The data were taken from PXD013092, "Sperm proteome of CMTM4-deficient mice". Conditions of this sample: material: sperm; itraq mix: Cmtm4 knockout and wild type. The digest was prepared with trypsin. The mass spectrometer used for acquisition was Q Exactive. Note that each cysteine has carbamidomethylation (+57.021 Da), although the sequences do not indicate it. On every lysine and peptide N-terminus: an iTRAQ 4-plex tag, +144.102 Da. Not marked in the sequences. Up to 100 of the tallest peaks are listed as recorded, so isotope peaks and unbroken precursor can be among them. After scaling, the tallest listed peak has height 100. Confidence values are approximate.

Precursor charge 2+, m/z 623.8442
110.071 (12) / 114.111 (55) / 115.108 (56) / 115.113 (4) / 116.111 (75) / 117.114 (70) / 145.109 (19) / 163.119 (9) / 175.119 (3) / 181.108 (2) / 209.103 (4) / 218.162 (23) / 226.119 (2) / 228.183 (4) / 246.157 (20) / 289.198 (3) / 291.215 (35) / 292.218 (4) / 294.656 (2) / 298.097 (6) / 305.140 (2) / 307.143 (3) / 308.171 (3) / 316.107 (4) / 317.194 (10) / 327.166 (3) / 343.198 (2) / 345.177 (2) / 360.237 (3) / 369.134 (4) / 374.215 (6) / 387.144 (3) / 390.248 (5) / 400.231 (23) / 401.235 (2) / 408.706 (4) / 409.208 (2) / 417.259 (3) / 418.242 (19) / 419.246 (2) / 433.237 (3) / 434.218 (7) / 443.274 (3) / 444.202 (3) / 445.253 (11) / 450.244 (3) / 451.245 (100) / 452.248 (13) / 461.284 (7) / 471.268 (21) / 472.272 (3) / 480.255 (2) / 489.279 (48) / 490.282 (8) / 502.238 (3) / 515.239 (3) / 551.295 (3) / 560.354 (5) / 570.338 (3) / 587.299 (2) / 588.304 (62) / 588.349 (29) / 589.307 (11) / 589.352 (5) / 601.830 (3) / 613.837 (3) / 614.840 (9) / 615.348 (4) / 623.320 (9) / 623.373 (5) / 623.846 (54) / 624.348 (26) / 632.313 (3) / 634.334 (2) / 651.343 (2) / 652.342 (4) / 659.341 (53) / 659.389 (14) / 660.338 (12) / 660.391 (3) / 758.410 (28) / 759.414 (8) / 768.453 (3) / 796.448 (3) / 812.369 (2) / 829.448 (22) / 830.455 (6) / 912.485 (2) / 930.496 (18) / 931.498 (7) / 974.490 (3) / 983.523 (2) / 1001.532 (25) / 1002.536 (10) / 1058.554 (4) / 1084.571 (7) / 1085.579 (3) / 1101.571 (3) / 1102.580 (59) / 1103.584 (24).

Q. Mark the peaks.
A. y1 = 291.215; y2 = 451.245; y3 = 588.304; y4 = 659.341; y5 = 758.410; y6 = 829.448; y7 = 930.496; y8 = 1001.532; b1 = 246.157; b2 = 317.194; b3 = 418.242; b4 = 489.279; b5 = 588.349; b6 = 659.389; b7 = 796.448; y2-H2O = 433.237; y2-NH3 = 434.218; y7-H2O = 912.485; y8-H2O = 983.523; b3-H2O = 400.231; b4-H2O = 471.268; b5-H2O = 570.338; a1 = 218.162; a2 = 289.198; a3 = 390.248; a4 = 461.284; a5 = 560.354; a7 = 768.453; prec-H2O²⁺ = 614.840; prec²⁺ = 623.846; AH-CO internal = 181.108; AH internal = 209.103; HC internal = 298.097; VAH internal = 308.171; ATAV internal = 343.198; AHC internal = 369.134; imm(H) = 110.071; intact tag = 145.109; reporter ion = 114.111; reporter ion = 115.108; reporter ion = 115.113; reporter ion = 116.111; reporter ion = 117.114; y1 iso1 = 292.218; b3-H2O iso1 = 401.235; b3 iso1 = 419.246; y2 iso1 = 452.248; b4-H2O iso1 = 472.272; b4 iso1 = 490.282; y3 iso1 = 589.307; b5 iso1 = 589.352; prec²⁺ iso1 = 624.348; b6 iso1 = 660.391; y5 iso1 = 759.414; y6 iso1 = 830.455; y7 iso1 = 931.498; y8 iso1 = 1002.536

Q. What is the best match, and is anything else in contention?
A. TATAVAHCK
How sure: confident, 99%
Runners-up: nothing close

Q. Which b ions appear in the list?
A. b1, b2, b3, b4, b5, b6 and b7.

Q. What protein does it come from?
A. Small ribosomal subunit protein uS9 (Rps16, P14131), residues 18 to 26.